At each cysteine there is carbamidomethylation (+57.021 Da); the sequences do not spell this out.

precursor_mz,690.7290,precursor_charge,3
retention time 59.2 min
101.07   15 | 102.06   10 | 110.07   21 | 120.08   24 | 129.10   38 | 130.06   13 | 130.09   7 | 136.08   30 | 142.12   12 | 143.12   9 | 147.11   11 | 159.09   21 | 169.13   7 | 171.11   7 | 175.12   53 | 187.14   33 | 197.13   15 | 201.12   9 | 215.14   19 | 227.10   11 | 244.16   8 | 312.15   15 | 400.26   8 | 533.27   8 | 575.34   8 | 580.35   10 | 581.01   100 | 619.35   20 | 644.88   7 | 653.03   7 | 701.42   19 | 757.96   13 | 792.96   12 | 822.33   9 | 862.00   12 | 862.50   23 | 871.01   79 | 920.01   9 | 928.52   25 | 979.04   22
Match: ITDPEILESRYPVILRR
P(correct): 0.99
Lower-ranked matches: -
Molecular formula: C93H156N26O27 | Calculated mass: 2069.1633 Da | Precursor error: +0.9 ppm | Backbone bonds with an ion: 8 of 16 | Protein match: 5-oxoprolinase (OPLAH, O14841) | Taxon: Homo sapiens | Precursor neutral mass: 2069.165 Da | Stretches of unproven order: P4-E5, S9-R16
Labelled peaks:
581.01 → y14^3
871.01 → y14^2
175.12 → y1
187.14 → a2
136.08 → Imm-Y
928.52 → y15^2
862.50 → y14-NH3^2
979.04 → y16^2
619.35 → y15^3
215.14 → b2
701.42 → y11^2
312.15 → b3-H2O
197.13 → b2-H2O
757.96 → y12^2
862.00 → y14-H2O^2
227.10 → int. PE
102.06 → Imm-E
580.35 → y9^2
920.01 → y15-NH3^2
644.88 → y10^2
653.03 → y16^3

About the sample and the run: The material is from Homo sapiens. Recorded for this sample: material: ejaculated spermatozoa. The enzyme used for digestion was trypsin. The spectra were recorded with HCD fragmentation.